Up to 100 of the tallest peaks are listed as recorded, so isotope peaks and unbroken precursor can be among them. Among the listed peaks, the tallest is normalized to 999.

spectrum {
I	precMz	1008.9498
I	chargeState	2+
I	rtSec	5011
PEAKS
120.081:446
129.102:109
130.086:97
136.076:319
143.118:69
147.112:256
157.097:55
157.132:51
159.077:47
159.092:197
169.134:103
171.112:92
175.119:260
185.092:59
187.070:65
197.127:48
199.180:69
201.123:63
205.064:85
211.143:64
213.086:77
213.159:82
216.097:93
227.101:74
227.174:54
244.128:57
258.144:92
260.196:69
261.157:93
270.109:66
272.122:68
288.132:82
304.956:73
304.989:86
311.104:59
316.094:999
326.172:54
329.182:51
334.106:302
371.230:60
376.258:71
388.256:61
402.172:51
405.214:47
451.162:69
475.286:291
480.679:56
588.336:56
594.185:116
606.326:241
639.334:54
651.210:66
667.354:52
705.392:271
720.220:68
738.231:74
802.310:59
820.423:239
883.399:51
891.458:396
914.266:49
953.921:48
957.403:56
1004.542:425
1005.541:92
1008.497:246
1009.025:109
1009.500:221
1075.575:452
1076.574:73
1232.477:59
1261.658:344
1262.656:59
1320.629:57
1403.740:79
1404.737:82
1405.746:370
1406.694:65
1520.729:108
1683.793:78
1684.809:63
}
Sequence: EGM(ox)YDGSWALADVMSQLK - secure
Mods: oxidation on M3
Formula: C87H133N21O30S2
Calculated monoisotopic mass: 2015.8969 Da
Error: -5.9 ppm
Matched intensity: 59%
Cleavages seen: 14 of 17
Organism: Mus musculus
Precursor neutral mass: 2015.885 Da
Ion assignments: b3-H2O (316.09), y10 (1075.58), y9 (1004.54), y8 (891.46), y11 (1261.66), Y immonium (136.08), b3 (334.11), y4 (475.29), y6 (705.39), y1 (147.11), y5 (606.33), y7 (820.42), W immonium (159.09), b5-H2O (594.19), y1-H2O (129.10), y14 (1520.73), y1-NH3 (130.09), internal SQ (216.10), y9 13C (1005.54), internal GM(ox) (205.06), y15 (1683.79), b7-H2O (738.23), y10 13C (1076.57), y2 (260.20), b3-CH4SO (270.11), b6-H2O (651.21), b2 (187.07), y15 13C (1684.81), y3 (388.26), y3-NH3 (371.23), internal M(ox)Y (311.10), y11 13C (1262.66), internal SQL (329.18), a2 (159.08)

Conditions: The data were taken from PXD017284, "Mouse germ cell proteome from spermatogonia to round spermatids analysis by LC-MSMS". Derived from Mus musculus. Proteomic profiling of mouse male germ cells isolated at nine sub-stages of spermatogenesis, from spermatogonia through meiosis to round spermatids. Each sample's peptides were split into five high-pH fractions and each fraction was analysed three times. Sample conditions: material: male germ cells; fraction: fraction 3. Enzymatic digestion was performed using trypsin. The peptide ions were fragmented by HCD; the mass spectrometer was Q Exactive HF.